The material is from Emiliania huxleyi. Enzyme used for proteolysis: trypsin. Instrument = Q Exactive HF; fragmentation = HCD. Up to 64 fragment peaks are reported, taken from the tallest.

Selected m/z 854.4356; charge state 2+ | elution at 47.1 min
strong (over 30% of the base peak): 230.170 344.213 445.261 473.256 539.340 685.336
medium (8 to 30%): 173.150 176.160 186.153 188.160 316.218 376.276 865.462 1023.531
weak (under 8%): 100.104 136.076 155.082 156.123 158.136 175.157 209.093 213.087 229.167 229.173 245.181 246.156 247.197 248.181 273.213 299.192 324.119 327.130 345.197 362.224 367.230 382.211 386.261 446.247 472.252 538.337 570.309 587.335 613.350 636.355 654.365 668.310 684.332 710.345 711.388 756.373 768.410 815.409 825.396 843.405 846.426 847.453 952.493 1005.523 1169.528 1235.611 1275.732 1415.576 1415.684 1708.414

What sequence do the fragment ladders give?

The precursor ion at m/z 854.4356 carries charge 2+, so its neutral mass is 1706.857 Da.

The y series goes from the C-terminus, and its starting value is water plus a proton (19.018):
y1 376.276: +357.258 = K(+229.16)
y2 539.340: +163.064 = Y
y3 654.365: +115.025 = D
y4 711.388: +57.023 = G
y5 768.410: +57.022 = G
y6 865.462: +97.052 = P
y7 952.493: +87.031 = S
y8 1023.531: +71.038 = A
y10 1235.611: +212.080 = perhaps D + P (order unknown)
Delta (MH+ - last y): 472.25 = perhaps D + Q, or E + N, or G + W, after taking off the terminal +229.16 (order unknown)

b ladder from the N-terminus, baseline proton = 1.007:
b1 344.213: +343.206 = N with the terminal +229.16
b2 473.256: +129.043 = E
b3 570.309: +97.053 = P
b4 685.336: +115.027 = D
b5 756.373: +71.037 = A
b6 843.405: +87.032 = S
b 1169.528: +326.123 = perhaps Y + Y
The last b ion falls 520.33 short of MH+ minus water, which corresponds to perhaps K(+229.16) + Y (order unknown)

The spectrum is assigned to (+229.16)-NEPDASPGGDYK(+229.16), calculated mass 1706.852 Da.

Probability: 0.99
Fragment matches: immonium Y 136.08; internal PG 155.08; internal PD 213.09; cleaved tag 230.17; a1 316.22; internal PGGD 327.13; b1 344.21; y1 376.28; a2 445.26; b2 473.26; y2 539.34; b3 570.31; y3-H2O 636.36; y3 654.37; b4-NH3 668.31; b4 685.34; y4 711.39; b5 756.37; y5 768.41; a6 815.41; b6-H2O 825.40; b6 843.41; y6-H2O 847.45; y6 865.46; y7 952.49; y8-H2O 1005.52; y8 1023.53; b10 1169.53; y10 1235.61